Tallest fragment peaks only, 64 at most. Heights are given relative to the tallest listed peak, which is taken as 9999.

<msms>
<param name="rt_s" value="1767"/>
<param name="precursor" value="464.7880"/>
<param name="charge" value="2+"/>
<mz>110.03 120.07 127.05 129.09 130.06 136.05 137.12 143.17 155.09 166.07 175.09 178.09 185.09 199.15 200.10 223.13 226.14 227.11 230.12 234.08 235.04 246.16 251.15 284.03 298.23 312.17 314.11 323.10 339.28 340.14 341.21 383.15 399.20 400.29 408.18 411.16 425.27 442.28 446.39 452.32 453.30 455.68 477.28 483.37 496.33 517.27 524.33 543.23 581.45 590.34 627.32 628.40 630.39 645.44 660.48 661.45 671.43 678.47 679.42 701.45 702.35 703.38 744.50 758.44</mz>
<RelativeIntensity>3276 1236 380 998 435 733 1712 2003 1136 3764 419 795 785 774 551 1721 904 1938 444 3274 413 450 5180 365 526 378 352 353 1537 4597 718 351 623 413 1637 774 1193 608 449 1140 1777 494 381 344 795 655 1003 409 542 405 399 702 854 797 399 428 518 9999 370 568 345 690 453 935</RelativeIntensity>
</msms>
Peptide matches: {"IHPELLAK(+8)": "almost certain"}
Monoisotopic mass: 927.5633 Da
Precursor error: -2.0 ppm
Explained intensity: 49%
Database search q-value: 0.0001
Neutral mass: 927.561 Da
Order not shown by the fragments: none
Fragment ions: 110.03 Imm-H, 137.12 y1-H2O, 155.09 y1, 223.13 a2, 226.14 y2, 251.15 b2, 339.28 y3, 340.14 y6++, 408.18 y7++, 452.32 y4, 477.28 b4, 581.45 y5, 590.34 b5, 660.48 y6-H2O, 661.45 y6-NH3, 678.47 y6, 679.42 y6 iso1, 703.38 b6

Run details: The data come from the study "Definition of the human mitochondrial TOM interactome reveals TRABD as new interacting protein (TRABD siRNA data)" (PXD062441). The sample originates from Homo sapiens. The sample: strain: HEK293 Flp-In T-REx; material: whole cell lysate; medium: SILAC DMEM high glucose with 10% dialyzed FBS; time: 72 h after siRNA transfection; silac mix: TRABD siRNA versus non-targeting siRNA. Digest: trypsin. Precursors were fragmented using HCD; instrument: Orbitrap Ascend. The fragment scans are low resolution (about ±0.5 m/z).